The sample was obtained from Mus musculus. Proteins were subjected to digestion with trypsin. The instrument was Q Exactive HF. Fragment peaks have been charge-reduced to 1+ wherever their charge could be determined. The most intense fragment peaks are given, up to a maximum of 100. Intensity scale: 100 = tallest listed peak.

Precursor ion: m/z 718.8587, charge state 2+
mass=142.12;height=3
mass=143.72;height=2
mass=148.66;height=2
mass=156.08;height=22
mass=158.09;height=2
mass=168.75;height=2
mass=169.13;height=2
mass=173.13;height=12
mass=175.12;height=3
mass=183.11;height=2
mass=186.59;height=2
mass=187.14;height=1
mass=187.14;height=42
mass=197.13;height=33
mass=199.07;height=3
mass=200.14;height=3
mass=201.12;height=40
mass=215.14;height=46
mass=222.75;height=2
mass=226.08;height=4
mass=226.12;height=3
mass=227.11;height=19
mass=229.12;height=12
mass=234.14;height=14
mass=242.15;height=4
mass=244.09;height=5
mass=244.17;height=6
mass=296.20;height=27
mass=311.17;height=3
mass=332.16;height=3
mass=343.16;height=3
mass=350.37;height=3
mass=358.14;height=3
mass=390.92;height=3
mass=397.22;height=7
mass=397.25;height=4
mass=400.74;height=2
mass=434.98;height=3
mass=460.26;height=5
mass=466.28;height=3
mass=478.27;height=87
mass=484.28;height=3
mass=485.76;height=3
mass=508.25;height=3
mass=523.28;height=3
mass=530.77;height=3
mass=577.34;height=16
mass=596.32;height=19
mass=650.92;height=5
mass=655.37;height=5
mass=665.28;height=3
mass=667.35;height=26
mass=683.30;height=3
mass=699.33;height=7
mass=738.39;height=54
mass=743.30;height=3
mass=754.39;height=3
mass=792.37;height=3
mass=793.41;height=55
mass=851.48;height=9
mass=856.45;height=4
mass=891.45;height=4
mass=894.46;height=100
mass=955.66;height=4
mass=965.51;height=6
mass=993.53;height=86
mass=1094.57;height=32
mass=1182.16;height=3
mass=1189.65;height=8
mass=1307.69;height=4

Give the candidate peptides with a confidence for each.
  DLNENLAAAQGLAH - 0.99

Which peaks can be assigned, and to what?
y1 156.08
a2 201.12
y2 227.11
b2 229.12
int. GLA 242.15
b3 343.16
int. NEN 358.14
y4 397.22
y5-NH3 508.25
y6 596.32
y7 667.35
b6 699.33
y8 738.39
y9 851.48
y10 965.51

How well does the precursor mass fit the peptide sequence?
The error is -1.9 ppm relative to the theoretical m/z of 718.8601.

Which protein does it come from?
StAR-related lipid transfer protein 13 (Stard13, Q923Q2), residues 846 to 859.